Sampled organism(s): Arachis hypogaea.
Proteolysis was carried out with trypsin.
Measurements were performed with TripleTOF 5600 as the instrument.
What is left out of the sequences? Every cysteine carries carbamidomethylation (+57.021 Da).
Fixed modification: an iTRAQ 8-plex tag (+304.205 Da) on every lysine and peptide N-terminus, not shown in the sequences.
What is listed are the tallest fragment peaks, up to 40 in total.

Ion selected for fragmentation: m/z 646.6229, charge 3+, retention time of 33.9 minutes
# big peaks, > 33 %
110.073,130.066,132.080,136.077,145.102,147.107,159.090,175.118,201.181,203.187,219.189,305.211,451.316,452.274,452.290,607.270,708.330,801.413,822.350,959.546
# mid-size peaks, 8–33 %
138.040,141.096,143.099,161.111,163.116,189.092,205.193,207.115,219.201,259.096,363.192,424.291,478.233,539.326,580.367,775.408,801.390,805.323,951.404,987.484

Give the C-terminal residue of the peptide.
R = arginine.

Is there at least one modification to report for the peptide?
No modification to report.

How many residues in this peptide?
13 amino acid residues.

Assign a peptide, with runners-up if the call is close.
{"FSFDWENTEDTSR": 0.99}

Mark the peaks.
immonium W: 159.090
y1: 175.118
intact tag: 305.211
y3: 363.192
a1: 424.291
b1: 452.274
y4: 478.233
b2: 539.326
y5: 607.270
y6: 708.330
b4: 801.413
y7-NH3: 805.323
y7: 822.350
y8: 951.404
b5: 987.484

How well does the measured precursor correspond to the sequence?
m/z calculated: 646.6321. Resulting error: -14.3 ppm.

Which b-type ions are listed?
b1, b2, b4 and b5.